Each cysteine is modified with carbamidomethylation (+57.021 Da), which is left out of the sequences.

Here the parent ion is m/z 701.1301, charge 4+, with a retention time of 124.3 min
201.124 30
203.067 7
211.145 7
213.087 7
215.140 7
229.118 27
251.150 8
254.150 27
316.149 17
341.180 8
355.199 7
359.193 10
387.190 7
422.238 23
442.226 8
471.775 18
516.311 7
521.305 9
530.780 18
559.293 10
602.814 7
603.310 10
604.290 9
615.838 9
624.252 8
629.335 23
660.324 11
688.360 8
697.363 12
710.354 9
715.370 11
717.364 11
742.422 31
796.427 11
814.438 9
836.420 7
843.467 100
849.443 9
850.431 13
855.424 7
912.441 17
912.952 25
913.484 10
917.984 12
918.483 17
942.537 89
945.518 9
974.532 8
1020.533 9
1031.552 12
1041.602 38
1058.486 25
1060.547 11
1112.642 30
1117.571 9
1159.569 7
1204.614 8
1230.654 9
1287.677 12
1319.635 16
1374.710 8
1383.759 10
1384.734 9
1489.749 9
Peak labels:
  359.193 y_3
  629.335 y_5
  742.422 y_6
  843.467 y_7
  422.238 y_7++
  942.537 y_8
  471.775 y_8++
  1041.602 y_9
  521.305 y_9++
  1112.642 y_10
  1383.759 y_13
  849.443 y_15++
  917.984 y_16++
  974.532 y_17++
  387.190 b_4
  341.180 y_3-H2O
  254.150 b_3-H2O
  836.420 b_16-H2O++
  201.124 internal-SL
  203.067 internal-DS
  211.145 internal-PI
  213.087 internal-PD
  215.140 internal-TL
  229.118 internal-LD
  251.150 internal-LH
  316.149 internal-SLD
  355.199 internal-SGPI
  918.483 y_16++ M+1
Leading candidate: ASLDSGPILLHWQGDVAVVTLNRPDK
Confidence: 90%
Modified residues: none | Formula: C125H201N35O38 | Calculated mass: 2800.4872 Da | Intensity explained: 60% | Bond coverage: 12 of 25 | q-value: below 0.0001 | Protein: Acyl-CoA hydratase (paaG, Q1LIJ1) | Location: 18-43 | Protein's organism: Cupriavidus metallidurans | Measured neutral mass: 2800.491 Da | Order not fixed by the main ion series: A1-D4, S5-L9, W12-Q13, G14-V16, N22-R23, P24-K26

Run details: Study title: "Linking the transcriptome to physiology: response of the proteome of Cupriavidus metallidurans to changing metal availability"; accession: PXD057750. Taxon: Cupriavidus metallidurans CH34. Cupriavidus metallidurans CH34 and its plasmid-free derivative AE104 were challenged with a toxic metal mix or starved of metals with EDTA and compared with untreated controls. Label-free bottom-up proteomics measured the proteome changes after 3 hours (1.5 cell duplications), in soluble and membrane fractions. Enzyme: trypsin. Instrument: Orbitrap Exploris 480 (fragmentation by HCD).